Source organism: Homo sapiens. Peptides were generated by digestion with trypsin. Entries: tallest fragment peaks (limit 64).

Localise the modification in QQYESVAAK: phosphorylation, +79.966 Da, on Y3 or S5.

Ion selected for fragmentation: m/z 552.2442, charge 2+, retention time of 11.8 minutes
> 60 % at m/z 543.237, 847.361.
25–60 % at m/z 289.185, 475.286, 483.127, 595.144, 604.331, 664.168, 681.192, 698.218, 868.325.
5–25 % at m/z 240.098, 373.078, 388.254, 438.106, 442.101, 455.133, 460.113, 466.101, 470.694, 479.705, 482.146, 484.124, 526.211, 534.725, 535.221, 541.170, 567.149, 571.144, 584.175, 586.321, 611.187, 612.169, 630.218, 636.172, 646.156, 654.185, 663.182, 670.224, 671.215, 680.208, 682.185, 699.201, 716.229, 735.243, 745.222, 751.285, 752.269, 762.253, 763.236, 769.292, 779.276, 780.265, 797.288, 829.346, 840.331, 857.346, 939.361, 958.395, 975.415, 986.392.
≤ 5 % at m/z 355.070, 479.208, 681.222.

A modification at Y3 accounts for y5+ at 475.286 and y6+ at 604.331, whereas one at S5 does not. The site is Y3: QQY(+79.97)ESVAAK.

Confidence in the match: 99%
What each peak is: 289.185 (y3+) | 388.254 (y4+) | 475.286 (y5+) | 604.331 (y6+) | 847.361 (y7+) | 975.415 (y8+) | 716.229 (b5+) | 586.321 (y6-H2O+) | 829.346 (y7-H2O+) | 958.395 (y8-NH3+) | 479.208 (y8-H2O++) | 479.705 (y8-NH3++) | 240.098 (b2-NH3+) | 482.146 (b3-H2O+) | 483.127 (b3-NH3+) | 611.187 (b4-H2O+) | 612.169 (b4-NH3+) | 698.218 (b5-H2O+) | 699.201 (b5-NH3+) | 797.288 (b6-H2O+) | 868.325 (b7-H2O+) | 939.361 (b8-H2O+) | 543.237 (p-H2O++) | 355.070 (Y(+79.97)E-H2O internal) | 373.078 (Y(+79.97)E internal) | 442.101 (Y(+79.97)ES-H2O internal) | 460.113 (Y(+79.97)ES internal)